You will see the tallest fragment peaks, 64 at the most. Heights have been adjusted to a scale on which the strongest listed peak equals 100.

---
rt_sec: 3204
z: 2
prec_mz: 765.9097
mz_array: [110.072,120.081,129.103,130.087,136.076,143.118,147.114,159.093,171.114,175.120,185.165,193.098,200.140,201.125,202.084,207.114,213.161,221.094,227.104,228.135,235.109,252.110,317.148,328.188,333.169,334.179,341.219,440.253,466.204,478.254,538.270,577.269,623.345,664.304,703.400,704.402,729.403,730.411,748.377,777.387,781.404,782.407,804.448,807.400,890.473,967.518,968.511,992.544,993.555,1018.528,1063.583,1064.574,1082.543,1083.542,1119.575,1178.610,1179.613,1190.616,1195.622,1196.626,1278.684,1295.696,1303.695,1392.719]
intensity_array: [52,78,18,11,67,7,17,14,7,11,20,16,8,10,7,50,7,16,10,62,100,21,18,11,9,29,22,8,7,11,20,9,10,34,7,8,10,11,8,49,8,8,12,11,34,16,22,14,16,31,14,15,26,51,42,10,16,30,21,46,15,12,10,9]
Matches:
1. LNLATQILSNSSNR (confidence 90%)
PTMs: none; Calculated monoisotopic mass: 1529.8162 Da; Mass error: -7.4 ppm; Share of listed intensity explained: 25%; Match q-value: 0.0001; From protein: ER-localized J domain-containing protein 5 (ERJ5, P43613); Protein's organism: Saccharomyces cerevisiae; Neutral mass: 1529.805 Da; Residues whose order the peaks leave open: L1-N2, N10-N13
Interpreted peaks: 228.135: b2, 777.387: y7, 1119.575: y10, 664.304: y6, 890.473: y8, 1018.528: y9, 1190.616: y11, 341.219: b3, 175.120: y1, 1303.695: y12, 577.269: y5, 200.140: a2

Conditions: The specimen is from Saccharomyces cerevisiae. Cleavage enzyme: trypsin.